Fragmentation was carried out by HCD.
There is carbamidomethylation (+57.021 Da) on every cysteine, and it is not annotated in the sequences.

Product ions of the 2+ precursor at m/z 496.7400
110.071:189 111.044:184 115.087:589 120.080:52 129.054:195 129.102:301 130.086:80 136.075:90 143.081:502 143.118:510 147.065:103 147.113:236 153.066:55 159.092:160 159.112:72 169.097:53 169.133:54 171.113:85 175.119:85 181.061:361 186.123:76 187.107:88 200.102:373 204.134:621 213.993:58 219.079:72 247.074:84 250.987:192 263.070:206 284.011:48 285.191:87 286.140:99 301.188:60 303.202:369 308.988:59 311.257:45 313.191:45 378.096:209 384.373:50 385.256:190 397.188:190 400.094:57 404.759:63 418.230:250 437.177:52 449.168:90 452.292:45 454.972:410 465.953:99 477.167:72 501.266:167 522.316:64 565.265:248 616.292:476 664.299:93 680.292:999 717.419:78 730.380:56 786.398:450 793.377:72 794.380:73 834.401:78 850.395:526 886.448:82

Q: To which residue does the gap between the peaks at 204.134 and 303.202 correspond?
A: The match is valine (V): gap 99.068, residue mass 99.068.

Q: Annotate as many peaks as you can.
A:
a2	115.09
y1-H2O	129.10
y1-NH3	130.09
b2	143.08
internal-GL-CO	143.12
y1	147.11
internal-GL	171.11
y2-H2O	186.12
y2-NH3	187.11
b3	200.10
y2	204.13
internal-DM[Oxidation]	263.07
y3-H2O	285.19
internal-GLD	286.14
y3	303.20
b4	313.19
internal-DM[Oxidation]D	378.10
y7^2	397.19
y4	418.23
internal-DM[Oxidation]DV	477.17
y5-CH4SO	501.27
y5	565.27
y6-CH4SO	616.29
y6	680.29
y8-CH4SO	786.40
y7	793.38
y7 iso1	794.38
y8	850.40

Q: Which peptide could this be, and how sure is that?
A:
* AAGLDM[Oxidation]DVGK: 0.99